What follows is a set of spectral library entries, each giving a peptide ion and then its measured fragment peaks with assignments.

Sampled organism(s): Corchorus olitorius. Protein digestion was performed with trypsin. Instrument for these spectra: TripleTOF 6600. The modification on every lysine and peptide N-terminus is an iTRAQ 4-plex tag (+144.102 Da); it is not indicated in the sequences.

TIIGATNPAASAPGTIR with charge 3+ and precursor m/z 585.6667
136.072   20,
169.103   30,
183.111   30,
185.118   20,
238.119   30,
262.600   20,
299.541   20,
359.244   60 <b2+>,
360.250   80,
399.233   50,
404.115   40,
433.429   30,
470.777   30 <y10++>,
471.323   30,
472.317   80 <b3+>,
472.358   30,
526.289   30 <y5-NH3+>,
529.352   71 <b4+>,
543.319   90 <y5+>,
596.370   30 <y6-H2O+>,
600.391   90 <b5+>,
614.359   30 <y6+>,
667.360   30,
683.412   90 <b6-H2O+>,
701.387   99 <y7+>,
702.376   30,
754.458   40,
772.436   100 <y8+>,
773.421   50,
778.391   30,
798.443   20 <b7-NH3+>,
815.472   80 <b7+>,
822.407   20,
822.468   20,
842.409   10,
842.474   10,
842.535   10,
843.463   20 <y9+>,
894.446   30,
894.498   10 <b8-H2O+>,
940.505   22 <y10+>,
1016.300   8,
1036.416   8,
1098.500   10,
1098.565   10,
1114.683   8,
1149.579   8,
1162.533   8,
1172.539   8,
1382.612   8,
1465.692   9
P(correct): 99%

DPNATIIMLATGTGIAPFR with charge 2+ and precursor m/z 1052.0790
175.139   34,
188.152   50,
232.145   67 <a1+>,
233.126   17,
233.153   50,
245.137   33,
260.132   100 <b1+>,
270.144   33,
342.124   17,
342.155   17,
356.262   33,
366.164   33,
444.223   33,
465.254   33,
471.237   67 <b3+>,
483.255   17,
483.295   17,
542.264   67 <b4+>,
561.179   33,
561.217   17,
582.307   33,
594.292   17,
594.330   33,
597.326   17,
625.265   7,
625.308   17 <b5-H2O+>,
684.935   33,
684.989   17,
705.143   33,
756.404   50 <b6+>,
803.778   33,
803.830   17,
818.475   33 <y8+>,
839.177   33,
840.460   17,
840.521   17,
919.498   50 <y9+>,
919.567   17,
990.515   33 <y10+>,
990.564   17,
1006.361   14,
1103.591   17 <y11+>,
1103.657   17,
1145.747   33,
1163.549   33,
1163.647   17,
1234.583   17,
1234.675   50 <y12+>,
1255.589   14,
1266.551   14,
1281.318   14,
1303.740   33,
1303.799   17,
1304.719   14,
1305.409   14,
1347.764   100 <y13+>,
1417.760   14,
1426.759   14 <b13-NH3+>,
1460.782   33,
1460.863   17 <y14+>,
1461.837   33,
1543.873   14 <y15-H2O+>,
1546.793   14,
1561.801   33,
1633.902   4,
1633.976   17,
1705.690   14,
1723.706   14,
1784.022   15
P(correct): 99%